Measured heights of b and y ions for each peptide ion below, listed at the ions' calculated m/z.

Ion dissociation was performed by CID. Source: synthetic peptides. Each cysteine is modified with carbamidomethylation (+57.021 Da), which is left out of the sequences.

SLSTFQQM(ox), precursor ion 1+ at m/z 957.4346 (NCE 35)
294.112	15	y2
389.203	1	b4
422.170	41	y3
536.271	9	b5
569.239	40	y4
664.330	24	b6
670.286	37	y5
757.319	100	y6
792.389	63	b7

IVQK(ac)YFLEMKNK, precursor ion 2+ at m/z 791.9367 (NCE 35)
261.156	17	y2
341.218	9	b3
381.713	1	y6^2
389.251	12	y3
467.773	2	b7^2
511.324	20	b4
520.291	46	y4
532.295	5	b8^2
536.778	2	y8^2
621.831	8	y9^2
649.334	44	y5
661.862	3	b10^2
674.387	16	b5
685.860	93	y10^2
718.884	2	b11^2
735.395	57	y11^2
762.418	43	y6
821.456	21	b6
909.486	75	y7
934.540	21	b7
1063.582	31	b8
1072.550	100	y8
1194.623	24	b9
1242.655	57	y9
1322.718	4	b10
1370.714	26	y10
1436.761	12	b11

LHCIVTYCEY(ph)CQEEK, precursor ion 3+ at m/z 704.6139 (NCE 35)
251.150	3	b2
276.155	8	y2
347.147	1	y5^2
362.694	3	b6^2
405.198	6	y3
411.181	3	b3
444.226	11	b7^2
468.662	10	y6^2
524.265	33	b4
533.257	25	y4
588.762	23	b9^2
613.199	100	y8^2
623.333	48	b5
693.287	37	y5
694.730	35	y9^2
710.277	2	b10^2
724.381	24	b6
745.254	75	y10^2
790.293	9	b11^2
794.788	13	y11^2
851.330	2	y12^2
854.322	22	b12^2
887.444	49	b7
918.843	23	b13^2
931.346	6	y13^2
936.317	41	y6
983.365	43	b14^2
1047.475	19	b8
1065.359	38	y7
1176.518	5	b9
1225.390	14	y8
1419.547	2	b10

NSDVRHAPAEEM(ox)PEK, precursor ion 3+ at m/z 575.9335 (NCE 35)
202.082	3	b2
317.109	2	b3
355.172	15	b6^2
373.208	6	y3
390.691	43	b7^2
439.217	4	b8^2
473.713	100	y8^2
474.736	12	b9^2
509.232	16	y9^2
520.244	6	y4
539.257	7	b10^2
603.779	7	b11^2
649.286	5	y5
655.812	5	y11^2
677.296	13	b12^2
705.346	24	y12^2
709.338	12	b6
762.859	19	y13^2
778.329	9	y6
780.375	46	b7
790.344	15	b14^2
806.375	10	y14^2
849.366	7	y7
946.419	35	y8
948.465	4	b9
1017.456	2	y9